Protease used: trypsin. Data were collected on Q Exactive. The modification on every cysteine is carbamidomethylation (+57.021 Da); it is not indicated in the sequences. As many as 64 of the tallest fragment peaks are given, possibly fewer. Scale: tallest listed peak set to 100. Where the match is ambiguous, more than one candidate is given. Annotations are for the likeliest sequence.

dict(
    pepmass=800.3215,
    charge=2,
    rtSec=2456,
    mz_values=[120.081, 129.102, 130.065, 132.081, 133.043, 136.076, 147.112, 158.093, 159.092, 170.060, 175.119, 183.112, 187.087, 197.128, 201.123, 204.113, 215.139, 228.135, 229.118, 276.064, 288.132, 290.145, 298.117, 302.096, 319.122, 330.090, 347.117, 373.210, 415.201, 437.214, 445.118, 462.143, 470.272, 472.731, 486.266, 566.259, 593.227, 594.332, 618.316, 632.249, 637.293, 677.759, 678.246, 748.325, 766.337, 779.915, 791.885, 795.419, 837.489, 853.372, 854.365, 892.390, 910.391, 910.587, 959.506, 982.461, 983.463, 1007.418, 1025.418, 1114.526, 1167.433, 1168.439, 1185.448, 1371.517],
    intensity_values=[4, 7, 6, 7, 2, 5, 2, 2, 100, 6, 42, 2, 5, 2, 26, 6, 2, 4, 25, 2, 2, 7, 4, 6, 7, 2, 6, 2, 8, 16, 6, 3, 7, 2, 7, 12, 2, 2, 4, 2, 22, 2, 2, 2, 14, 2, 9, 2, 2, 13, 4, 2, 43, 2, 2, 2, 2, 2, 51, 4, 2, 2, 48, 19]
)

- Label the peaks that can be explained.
  120.081 is F immonium | 133.043 is C(cam) immonium | 158.093 is y1-NH3 | 159.092 is W immonium | 175.119 is y1 | 201.123 is a2 | 229.118 is b2 | 276.064 is int. CD | 290.145 is y2 | 319.122 is int. WC-CO | 347.117 is int. WC | 415.201 is b3 | 437.214 is y3 | 462.143 is int. WCD | 566.259 is y4 | 593.227 is y10²⁺ | 637.293 is y5 | 677.759 is y11-NH3²⁺ | 748.325 is y6-H2O | 766.337 is y6 | 853.372 is y7 | 910.391 is y8 | 1025.418 is y9 | 1167.433 is y10-H2O | 1168.439 is y10-H2O M+1 | 1185.448 is y10 | 1371.517 is y11

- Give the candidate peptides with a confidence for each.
  VEWCDGSEAEFDR
Estimated confidence: 99%
Competing matches: none